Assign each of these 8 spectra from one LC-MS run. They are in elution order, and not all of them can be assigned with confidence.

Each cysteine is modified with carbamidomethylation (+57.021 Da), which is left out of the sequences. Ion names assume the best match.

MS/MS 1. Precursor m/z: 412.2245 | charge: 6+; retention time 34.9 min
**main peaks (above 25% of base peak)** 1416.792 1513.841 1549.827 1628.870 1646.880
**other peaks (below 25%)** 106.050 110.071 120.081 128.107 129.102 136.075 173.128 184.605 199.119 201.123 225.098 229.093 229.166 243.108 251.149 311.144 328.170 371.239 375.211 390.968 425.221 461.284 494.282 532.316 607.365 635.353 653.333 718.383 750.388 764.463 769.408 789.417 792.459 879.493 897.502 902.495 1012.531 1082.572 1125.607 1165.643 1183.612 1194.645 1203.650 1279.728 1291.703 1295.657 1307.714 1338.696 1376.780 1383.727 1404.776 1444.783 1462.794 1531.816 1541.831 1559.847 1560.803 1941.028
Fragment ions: H immonium at 110.07 | a2 at 173.13 | b2 at 201.12 | y4 at 461.28 | y5 at 532.32 | y7 at 718.38 | y8 at 789.42 | y9 at 902.50 | y12 at 1183.61 | y14 at 1383.73 | y19 at 1941.03
Matches:
#1 SLNNVHLIGHSLGSHIAGEAGKRT: highly likely, 90%
Elemental formula: C105H174N36O33

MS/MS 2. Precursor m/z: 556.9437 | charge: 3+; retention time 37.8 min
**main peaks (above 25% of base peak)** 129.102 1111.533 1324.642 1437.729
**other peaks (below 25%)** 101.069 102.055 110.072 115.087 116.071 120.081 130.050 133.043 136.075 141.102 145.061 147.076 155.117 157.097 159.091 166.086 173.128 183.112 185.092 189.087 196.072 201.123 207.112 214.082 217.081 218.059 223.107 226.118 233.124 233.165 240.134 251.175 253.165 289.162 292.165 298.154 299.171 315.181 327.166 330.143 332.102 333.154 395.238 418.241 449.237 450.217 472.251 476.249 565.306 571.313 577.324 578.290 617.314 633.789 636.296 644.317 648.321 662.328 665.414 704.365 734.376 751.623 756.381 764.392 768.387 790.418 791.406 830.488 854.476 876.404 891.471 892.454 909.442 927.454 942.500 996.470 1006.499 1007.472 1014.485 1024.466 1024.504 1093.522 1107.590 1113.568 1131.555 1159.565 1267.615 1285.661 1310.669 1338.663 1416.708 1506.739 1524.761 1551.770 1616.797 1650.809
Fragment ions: F immonium at 120.08 | C(cam) immonium at 133.04 | Y immonium at 136.08 | b2 at 145.06 | y1 at 166.09 | b3-H2O at 214.08 | b4-H2O at 327.17 | int GCN at 332.10 | y4 at 449.24 | y7 at 830.49 | y9 at 1107.59 | y10 at 1267.62 | y11 at 1324.64 | y12 at 1437.73 | y13-H2O at 1506.74 | y13 at 1524.76
Matches:
#1 GSSLGCNYPRKPSVF: almost certain, 99%
Elemental formula: C73H113N21O22S

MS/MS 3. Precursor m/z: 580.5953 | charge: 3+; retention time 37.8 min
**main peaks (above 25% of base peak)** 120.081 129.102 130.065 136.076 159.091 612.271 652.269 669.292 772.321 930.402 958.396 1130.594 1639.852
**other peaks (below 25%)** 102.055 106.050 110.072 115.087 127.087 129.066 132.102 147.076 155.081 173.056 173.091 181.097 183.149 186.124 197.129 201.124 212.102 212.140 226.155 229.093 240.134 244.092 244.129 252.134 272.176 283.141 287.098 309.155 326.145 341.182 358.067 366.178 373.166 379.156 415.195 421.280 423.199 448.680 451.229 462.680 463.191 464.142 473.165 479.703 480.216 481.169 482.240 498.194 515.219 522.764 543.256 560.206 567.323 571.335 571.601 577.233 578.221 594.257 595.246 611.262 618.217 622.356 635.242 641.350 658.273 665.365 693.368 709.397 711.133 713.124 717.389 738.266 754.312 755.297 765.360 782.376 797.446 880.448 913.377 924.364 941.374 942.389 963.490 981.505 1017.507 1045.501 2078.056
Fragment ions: W immonium at 159.09 | y2-NH3 at 173.06 | int GPP at 252.13 | b3-NH3 at 283.14 | y3-NH3 at 287.10 | int PPN at 309.16 | int PNN at 326.15 | int GPPN at 366.18 | b4 at 415.20 | int PPNN at 423.20 | b8^2 at 479.70 | y5-NH3 at 498.19 | y5 at 515.22 | b5 at 543.26 | y6-NH3 at 595.25 | y6 at 612.27 | y7-NH3 at 652.27 | y7 at 669.29 | b7-H2O at 754.31 | b7-NH3 at 755.30 | b7 at 772.32 | y8 at 782.38 | a8 at 930.40 | b8-NH3 at 941.37 | b8 at 958.40
Matches:
#1 NGKDQNDWIGPPNNNG: highly likely, 90%
Elemental formula: C72H106N24O27

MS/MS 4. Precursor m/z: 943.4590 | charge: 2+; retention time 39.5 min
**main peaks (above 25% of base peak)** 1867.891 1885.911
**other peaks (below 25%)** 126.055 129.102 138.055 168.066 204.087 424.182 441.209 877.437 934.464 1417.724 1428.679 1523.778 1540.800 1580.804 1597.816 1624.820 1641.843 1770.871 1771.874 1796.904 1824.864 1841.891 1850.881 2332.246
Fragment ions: y4-NH3 at 424.18 | y4 at 441.21 | b17^2 at 877.44 | precursor-H2O^2 at 934.46 | b14-NH3 at 1428.68 | y15-NH3 at 1523.78 | y15 at 1540.80 | y16-NH3 at 1624.82 | y16 at 1641.84 | precursor at 1885.91
Matches:
#1 (+42.01)-SDTPASTFGGRRAVPPNN: about even, 60%
#2 something else: about even, 40%

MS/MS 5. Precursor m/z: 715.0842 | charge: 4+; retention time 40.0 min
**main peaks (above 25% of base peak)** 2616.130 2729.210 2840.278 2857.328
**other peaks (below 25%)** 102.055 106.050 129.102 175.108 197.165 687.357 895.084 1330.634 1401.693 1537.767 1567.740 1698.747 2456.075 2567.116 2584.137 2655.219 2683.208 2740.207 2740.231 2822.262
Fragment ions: E immonium at 102.06 | y2 at 175.11 | y13 at 1567.74 | b21-NH3 at 2567.12 | b21 at 2584.14 | y22 at 2616.13 | a22 at 2655.22 | b22 at 2683.21 | y23 at 2729.21 | b23 at 2740.23
Matches:
#1 KICTRSGNEDEFRDMVTRCNNVGV: highly likely, 90%
Elemental formula: C114H189N39O41S3

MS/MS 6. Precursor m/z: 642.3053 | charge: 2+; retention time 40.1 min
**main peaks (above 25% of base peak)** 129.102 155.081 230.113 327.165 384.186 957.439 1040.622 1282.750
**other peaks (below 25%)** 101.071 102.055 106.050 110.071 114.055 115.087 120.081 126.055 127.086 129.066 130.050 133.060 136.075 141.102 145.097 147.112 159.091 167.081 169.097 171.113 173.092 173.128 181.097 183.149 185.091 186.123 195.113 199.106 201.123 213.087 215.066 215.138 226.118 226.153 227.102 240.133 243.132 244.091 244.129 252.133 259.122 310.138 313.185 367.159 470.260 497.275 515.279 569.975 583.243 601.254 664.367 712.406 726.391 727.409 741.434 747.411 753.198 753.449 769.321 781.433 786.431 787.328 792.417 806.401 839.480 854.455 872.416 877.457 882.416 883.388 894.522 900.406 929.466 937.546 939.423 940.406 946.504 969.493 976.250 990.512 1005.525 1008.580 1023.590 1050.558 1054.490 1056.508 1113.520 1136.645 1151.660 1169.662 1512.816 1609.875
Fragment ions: Q immonium at 101.07 | y1 at 133.06 | W immonium at 159.09 | y2-NH3 at 213.09 | b2-H2O at 226.12 | b2-NH3 at 227.10 | y2 at 230.11 | b2 at 244.13 | int GPP at 252.13 | y3-NH3 at 310.14 | y3 at 327.17 | y4-NH3 at 367.16 | y4 at 384.19 | y5 at 497.28 | b5-H2O at 583.24 | b5 at 601.25 | b6-H2O at 769.32 | b6 at 787.33 | b7-H2O at 882.42 | b7-NH3 at 883.39 | b8-H2O at 939.42 | b8-NH3 at 940.41 | b8 at 957.44 | b9 at 1054.49
Matches:
#1 KDQNDWIGPPN: almost certain, 99%
Elemental formula: C56H82N16O19

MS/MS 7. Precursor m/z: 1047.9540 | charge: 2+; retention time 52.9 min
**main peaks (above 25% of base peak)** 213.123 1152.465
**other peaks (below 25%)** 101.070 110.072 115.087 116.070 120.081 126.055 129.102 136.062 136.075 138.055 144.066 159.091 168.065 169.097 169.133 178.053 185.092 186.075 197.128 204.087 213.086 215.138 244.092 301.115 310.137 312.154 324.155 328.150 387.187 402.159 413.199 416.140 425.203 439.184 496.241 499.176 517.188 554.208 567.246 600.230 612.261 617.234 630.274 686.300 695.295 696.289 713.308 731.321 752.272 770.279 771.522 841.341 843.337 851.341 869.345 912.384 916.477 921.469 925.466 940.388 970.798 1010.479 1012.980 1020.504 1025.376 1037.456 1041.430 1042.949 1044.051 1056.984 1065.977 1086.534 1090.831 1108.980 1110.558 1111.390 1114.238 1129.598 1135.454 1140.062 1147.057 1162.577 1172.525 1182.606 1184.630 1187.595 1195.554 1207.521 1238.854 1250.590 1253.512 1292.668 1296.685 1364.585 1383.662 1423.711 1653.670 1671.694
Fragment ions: Q immonium at 101.07 | y1 at 116.07 | int AP at 169.10 | int PD-CO at 185.09 | int TL-H2O at 197.13 | int PD at 213.09 | y2 at 213.12 | int TL at 215.14 | int DQ at 244.09 | b3 at 301.12 | y3-H2O at 310.14 | int PPE at 324.16 | y3 at 328.15 | int SEVA at 387.19 | b4 at 416.14 | y4 at 425.20 | int PPED at 439.18 | y5 at 496.24 | b5-H2O at 499.18 | b5 at 517.19 | int PPEDD at 554.21 | b6-H2O at 612.26 | b6 at 630.27 | b7-H2O at 713.31 | b7 at 731.32 | y10 at 1041.43 | b11-NH3 at 1152.47 | y13 at 1364.59 | b16-NH3 at 1653.67
Matches:
#1 GDQDTLTPPEDDSEVAPDPP: almost certain, 99%
Elemental formula: C87H131N21O39

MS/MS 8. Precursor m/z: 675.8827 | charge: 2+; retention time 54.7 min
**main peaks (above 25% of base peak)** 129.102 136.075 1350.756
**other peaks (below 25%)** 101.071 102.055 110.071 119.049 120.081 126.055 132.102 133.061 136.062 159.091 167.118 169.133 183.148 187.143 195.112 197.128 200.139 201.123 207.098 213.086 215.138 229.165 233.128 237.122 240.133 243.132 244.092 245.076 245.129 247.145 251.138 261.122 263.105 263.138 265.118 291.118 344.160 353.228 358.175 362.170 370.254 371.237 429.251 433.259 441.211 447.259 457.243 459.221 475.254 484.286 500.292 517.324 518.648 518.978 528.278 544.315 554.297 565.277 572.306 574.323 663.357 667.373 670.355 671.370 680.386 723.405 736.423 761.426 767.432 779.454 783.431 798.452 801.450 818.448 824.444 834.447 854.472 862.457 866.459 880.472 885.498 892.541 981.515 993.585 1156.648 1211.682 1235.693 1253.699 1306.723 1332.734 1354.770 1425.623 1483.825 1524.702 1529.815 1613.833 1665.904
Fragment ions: F immonium at 120.08 | Y immonium at 136.08 | a2 at 167.12 | b2 at 195.11 | int PYT-H2O at 344.16 | y3-NH3 at 353.23 | b3 at 358.18 | int PYT at 362.17 | y3 at 370.25 | b4-H2O at 441.21 | b4 at 459.22 | int PYTI at 475.25 | y4-NH3 at 500.29 | y4 at 517.32 | a5 at 544.32 | b5-H2O at 554.30 | b5 at 572.31 | int PYTIV at 574.32 | y5-NH3 at 663.36 | precursor-NH3^2 at 667.37 | b6 at 671.37 | y5 at 680.39 | y6 at 779.45 | y7 at 892.54 | y8 at 993.59 | y9 at 1156.65 | y10-H2O at 1235.69 | y10 at 1253.70 | precursor at 1350.76
Matches:
#1 PPYTIVYFPVR-(-0.98): almost certain, 99%
Elemental formula: C68H99N15O14

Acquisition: Sample origin: Mus musculus. The sample: material: pancreas; extract: peptides, guanidine HCl extraction and solid phase extraction, reduced and alkylated. Sample preparation did not include digestion with a protease. Data acquired on Q Exactive.